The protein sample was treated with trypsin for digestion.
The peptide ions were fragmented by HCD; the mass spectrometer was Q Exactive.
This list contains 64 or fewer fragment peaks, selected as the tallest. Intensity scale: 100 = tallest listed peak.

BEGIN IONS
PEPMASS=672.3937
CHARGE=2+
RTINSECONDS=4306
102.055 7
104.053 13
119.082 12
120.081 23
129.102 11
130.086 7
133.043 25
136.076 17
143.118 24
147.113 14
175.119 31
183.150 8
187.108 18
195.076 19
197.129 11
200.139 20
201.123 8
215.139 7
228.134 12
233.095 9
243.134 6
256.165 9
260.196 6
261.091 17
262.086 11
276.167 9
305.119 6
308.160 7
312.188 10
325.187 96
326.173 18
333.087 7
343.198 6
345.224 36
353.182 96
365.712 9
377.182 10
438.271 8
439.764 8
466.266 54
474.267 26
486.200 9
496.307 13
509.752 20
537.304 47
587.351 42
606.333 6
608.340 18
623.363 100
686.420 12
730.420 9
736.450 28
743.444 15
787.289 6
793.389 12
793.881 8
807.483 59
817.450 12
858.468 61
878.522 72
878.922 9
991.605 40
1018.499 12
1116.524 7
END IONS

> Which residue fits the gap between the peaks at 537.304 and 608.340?
The two peaks differ by 71.036; this matches alanine (A), residue mass 71.037.

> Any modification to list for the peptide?
Yes, modified as follows: cyclisation to pyroglutamate on the N-terminus.

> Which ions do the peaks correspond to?
y1 at 175.12; y2 at 276.17; y5 at 623.36; y6 at 736.45; y7 at 807.48; y8 at 878.52; y8²⁺ at 439.76; y9 at 991.61; y9²⁺ at 496.31; b4 at 353.18; b5 at 466.27; b6 at 537.30; b7 at 608.34; y5-NH3 at 606.33; a4 at 325.19; a5 at 438.27; int(LT-H2O) at 197.13; int(LT) at 215.14; int(LAA) at 256.17

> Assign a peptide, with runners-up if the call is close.
[Gln->pyro-Glu]-QAGILAALPHLTR
Reliability: confident, 99%

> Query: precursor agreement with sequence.
The calculated value is m/z 672.3933, and the resulting error is +0.5 ppm.